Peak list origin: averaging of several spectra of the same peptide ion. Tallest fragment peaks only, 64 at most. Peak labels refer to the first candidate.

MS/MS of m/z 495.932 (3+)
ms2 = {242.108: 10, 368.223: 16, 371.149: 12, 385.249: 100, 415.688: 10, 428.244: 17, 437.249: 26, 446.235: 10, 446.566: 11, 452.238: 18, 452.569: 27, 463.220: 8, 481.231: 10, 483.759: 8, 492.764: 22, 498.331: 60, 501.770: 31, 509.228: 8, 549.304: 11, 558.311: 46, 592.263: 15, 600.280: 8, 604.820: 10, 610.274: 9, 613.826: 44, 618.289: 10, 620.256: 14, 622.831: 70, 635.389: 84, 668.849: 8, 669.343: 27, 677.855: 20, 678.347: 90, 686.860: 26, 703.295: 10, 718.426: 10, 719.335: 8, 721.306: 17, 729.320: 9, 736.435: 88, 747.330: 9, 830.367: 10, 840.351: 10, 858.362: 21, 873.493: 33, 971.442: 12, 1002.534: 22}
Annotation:
242.108	b2
368.223	y3-NH3
371.149	b3
385.249	y3
428.244	y7-H2O++
437.249	y7++
481.231	IEHT internal
492.764	y8-H2O++
498.331	y4
501.770	y8++
509.228	EIEH internal
549.304	y9-H2O++
558.311	y9++
613.826	y10-H2O++
622.831	y10++
635.389	y5
677.855	y11-H2O++
678.347	y11-NH3++
686.860	y11++
718.426	y6-H2O
736.435	y6
873.493	y7
1002.534	y8
Best candidate: [Acetyl]-AQEIEHTHLPIR
Estimated probability: 99%
PTMs: acetylation on the N-terminus
Matched intensity: 74%
Backbone bonds with an ion: 9 of 11

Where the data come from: This one is from Zea mays. Dissociation method: CID.